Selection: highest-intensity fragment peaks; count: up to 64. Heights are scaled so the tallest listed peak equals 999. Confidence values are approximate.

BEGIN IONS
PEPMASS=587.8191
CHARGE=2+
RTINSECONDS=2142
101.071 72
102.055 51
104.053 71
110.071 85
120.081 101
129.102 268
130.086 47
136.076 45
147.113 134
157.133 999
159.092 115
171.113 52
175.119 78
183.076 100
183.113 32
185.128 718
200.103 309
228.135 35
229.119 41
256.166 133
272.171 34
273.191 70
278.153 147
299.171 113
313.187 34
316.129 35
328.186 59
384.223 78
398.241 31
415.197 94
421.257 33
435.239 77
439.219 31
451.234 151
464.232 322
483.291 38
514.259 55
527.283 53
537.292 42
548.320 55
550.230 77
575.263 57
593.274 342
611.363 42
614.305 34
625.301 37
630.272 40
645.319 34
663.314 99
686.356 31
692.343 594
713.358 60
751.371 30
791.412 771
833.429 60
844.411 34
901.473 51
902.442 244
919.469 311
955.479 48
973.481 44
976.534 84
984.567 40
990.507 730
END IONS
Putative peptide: ALAQVVEWMK
Estimated probability: 0.99
Precursor mass error: +1.7 ppm; Intensity explained: 80%; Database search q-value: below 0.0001; Organism: Akkermansia muciniphila; Precursor neutral mass: 1173.624 Da
Interpreted peaks:
147.113	y1
278.153	y2
464.232	y3
593.274	y4
692.343	y5
791.412	y6
919.469	y7
990.507	y8
185.128	b2
256.166	b3
384.223	b4
483.291	b5
129.102	y1-H2O
130.086	y1-NH3
575.263	y4-H2O
902.442	y7-NH3
451.234	y7-H2O++
973.481	y8-NH3
157.133	a2
200.103	int(AQ)
228.135	int(QV)
229.119	int(VE)
299.171	int(AQV)
313.187	int(LAQ)
316.129	int(EW)
328.186	int(VVE)
398.241	int(AQVV)
415.197	int(VEW)
101.071	imm Q
102.055	imm E
104.053	imm M
159.092	imm W

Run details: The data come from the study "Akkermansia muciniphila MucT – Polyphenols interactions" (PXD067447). Sample: Akkermansia muciniphila ATCC BAA-835. Experimental condition: strain: MucT (ATCC BAA-835); material: cells; medium: basal medium; treatment: vehicle control; time: 21 h. Digestion enzyme: trypsin. Acquisition: HCD on Orbitrap Exploris 480.